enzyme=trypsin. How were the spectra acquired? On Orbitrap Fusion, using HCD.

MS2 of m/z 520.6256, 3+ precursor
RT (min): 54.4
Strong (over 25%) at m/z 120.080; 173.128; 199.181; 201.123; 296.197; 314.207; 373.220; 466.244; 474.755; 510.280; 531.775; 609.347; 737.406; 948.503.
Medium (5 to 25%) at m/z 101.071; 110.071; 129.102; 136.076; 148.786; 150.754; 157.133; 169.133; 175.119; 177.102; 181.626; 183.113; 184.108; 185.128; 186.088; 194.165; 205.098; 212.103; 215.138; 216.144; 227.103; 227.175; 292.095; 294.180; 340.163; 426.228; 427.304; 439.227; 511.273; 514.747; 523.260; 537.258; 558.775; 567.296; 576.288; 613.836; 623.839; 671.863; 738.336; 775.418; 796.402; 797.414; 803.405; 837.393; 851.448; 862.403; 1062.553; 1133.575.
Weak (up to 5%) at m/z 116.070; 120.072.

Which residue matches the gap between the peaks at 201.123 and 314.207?
A residue mass of 113.084, that of leucine or isoleucine (L/I), matches the observed gap of 113.084.

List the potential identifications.
1) ISLLANPNQVHPTR - 99%

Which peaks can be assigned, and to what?
474.755	y8^2+
948.503	y8
373.220	y3
510.280	y4
201.123	b2
296.197	b3-H2O
173.128	a2
531.775	y9^2+
737.406	y6
609.347	y5
466.244	y8-NH3^2+
314.207	b3
199.181	int LL-CO
227.175	int LL
1133.575	y10
851.448	y7
212.103	int NP
1062.553	y9
175.119	y1
110.071	immonium H
567.296	y10^2+
523.260	y9-NH3^2+
623.839	y11^2+
426.228	y7^2+
576.288	int PNQVH
439.227	int PNQV
340.163	int PNQ
185.128	int LA
671.863	y12-NH3^2+
157.133	int LA-CO
186.088	int AN
558.775	y10-NH3^2+
183.113	b2-H2O
184.108	int NP-CO
101.071	immonium Q